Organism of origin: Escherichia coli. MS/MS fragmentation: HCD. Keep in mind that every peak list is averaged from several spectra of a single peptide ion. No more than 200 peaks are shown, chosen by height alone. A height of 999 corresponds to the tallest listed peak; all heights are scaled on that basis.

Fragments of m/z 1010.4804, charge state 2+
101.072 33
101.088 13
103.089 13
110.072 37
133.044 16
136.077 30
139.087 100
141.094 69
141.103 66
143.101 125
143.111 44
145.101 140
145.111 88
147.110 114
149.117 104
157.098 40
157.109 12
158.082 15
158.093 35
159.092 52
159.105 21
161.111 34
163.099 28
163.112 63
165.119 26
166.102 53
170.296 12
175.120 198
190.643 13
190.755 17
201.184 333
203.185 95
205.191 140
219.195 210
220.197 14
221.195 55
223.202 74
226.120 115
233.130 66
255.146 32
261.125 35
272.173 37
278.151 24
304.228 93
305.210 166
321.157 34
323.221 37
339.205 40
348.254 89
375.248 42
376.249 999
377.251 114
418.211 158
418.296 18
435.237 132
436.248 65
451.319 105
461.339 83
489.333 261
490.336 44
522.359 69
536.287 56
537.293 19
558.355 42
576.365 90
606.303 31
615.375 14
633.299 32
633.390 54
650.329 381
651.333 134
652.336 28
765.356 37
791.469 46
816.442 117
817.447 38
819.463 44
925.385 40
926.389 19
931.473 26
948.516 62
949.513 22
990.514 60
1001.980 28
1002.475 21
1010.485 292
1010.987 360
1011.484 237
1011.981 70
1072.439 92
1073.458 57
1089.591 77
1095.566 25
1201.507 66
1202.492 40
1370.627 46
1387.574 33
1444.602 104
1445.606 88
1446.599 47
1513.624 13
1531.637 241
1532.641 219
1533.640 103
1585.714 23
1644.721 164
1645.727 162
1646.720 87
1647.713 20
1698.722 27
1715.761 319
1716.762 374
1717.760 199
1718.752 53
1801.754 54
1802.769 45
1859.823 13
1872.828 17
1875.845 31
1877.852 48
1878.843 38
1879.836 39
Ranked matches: {"(+304.21)-AISGWEFC(+57.02)DNTPYR": "99%"}
Elemental formula: C83[13C]7H130N23[15N]O27S
Calculated monoisotopic mass: 2018.9463 Da
Intensity explained: 59%
Bond coverage: 12 of 13
Protein: Fructoselysine 6-phosphate deglycase (frlB, P0AC00)
Location: 76-89
Order not fixed by the main ion series: P12-Y13
Fragment matches:
175.120	y1
435.237	y3
536.287	y4
650.329	y5
765.356	y6
925.385	y7
1072.439	y8
1201.507	y9
1387.574	y10
1444.602	y11
1531.637	y12
1644.721	y13
376.249	b1
489.333	b2
576.365	b3
633.390	b4
819.463	b5
948.516	b6
1095.566	b7
1370.627	b9
1585.714	b11
157.109	y1-H2O
158.093	y1-NH3
321.157	y2-NH3
418.211	y3-NH3
633.299	y5-NH3
1513.624	y12-H2O
558.355	b3-H2O
615.375	b4-H2O
348.254	a1
461.339	a2
791.469	a5
1001.980	parent-NH3++
1010.485	parent++
233.130	int PY-CO
261.125	int PY
133.044	imm C(cam)
136.077	imm Y
159.092	imm W
305.210	tag ion
377.251	b1 iso1
436.248	y3 iso1
490.336	b2 iso1
537.293	y4 iso1
651.333	y5 iso1
652.336	y5 iso2
926.389	y7 iso1
949.513	b6 iso1
1002.475	parent-NH3++ iso1
1010.987	parent++ iso1
1011.484	parent++ iso2
1011.981	parent++ iso3
1073.458	y8 iso1
1202.492	y9 iso1
1445.606	y11 iso1
1446.599	y11 iso2
1532.641	y12 iso1
1533.640	y12 iso2
1645.727	y13 iso1
1646.720	y13 iso2
1647.713	y13 iso3